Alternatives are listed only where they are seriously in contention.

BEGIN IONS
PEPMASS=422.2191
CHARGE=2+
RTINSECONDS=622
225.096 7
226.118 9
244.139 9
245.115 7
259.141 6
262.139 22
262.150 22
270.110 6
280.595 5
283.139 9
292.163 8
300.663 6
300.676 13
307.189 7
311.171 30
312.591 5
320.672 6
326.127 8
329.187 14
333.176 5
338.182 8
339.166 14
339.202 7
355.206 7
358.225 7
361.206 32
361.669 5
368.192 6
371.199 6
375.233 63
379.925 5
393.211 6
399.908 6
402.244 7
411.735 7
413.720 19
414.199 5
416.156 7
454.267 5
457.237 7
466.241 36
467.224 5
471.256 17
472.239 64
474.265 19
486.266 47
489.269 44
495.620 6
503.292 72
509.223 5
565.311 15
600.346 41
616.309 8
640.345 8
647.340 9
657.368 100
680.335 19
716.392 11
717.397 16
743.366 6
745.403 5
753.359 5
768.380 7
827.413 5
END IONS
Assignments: y2 262.150, y3 375.233, y4 503.292, y5 600.346, y5²⁺ 300.676, y6 657.368, y6²⁺ 329.187, y2-H2O 244.139, y4-NH3 486.266, y5-NH3²⁺ 292.163, y6-NH3 640.345, y6-NH3²⁺ 320.672, internal PQ 226.118, internal GPQ 283.139, internal PQI 339.202
Interpretation: GEGPQISR
ID confidence: 99%
Modifications: none
Monoisotopic mass: 842.4246 Da
Precursor error: -1.2 ppm
Bonds covered: 5 of 7
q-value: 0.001
Neutral mass: 842.424 Da
Termini: one end was not made by the enzyme

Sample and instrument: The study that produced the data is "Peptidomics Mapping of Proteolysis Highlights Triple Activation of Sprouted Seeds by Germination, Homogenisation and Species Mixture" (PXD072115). The study examines how germination, homogenisation of sprouts and co-incubation of homogenates from different species enhance proteolysis of seed proteins. Peptides released from chickpea, lentil, mung bean and broccoli were profiled in soaked seeds, sprouted seeds, and homogenised sprouts incubated alone or mixed with other species. These spectra were measured on timsTOF Pro.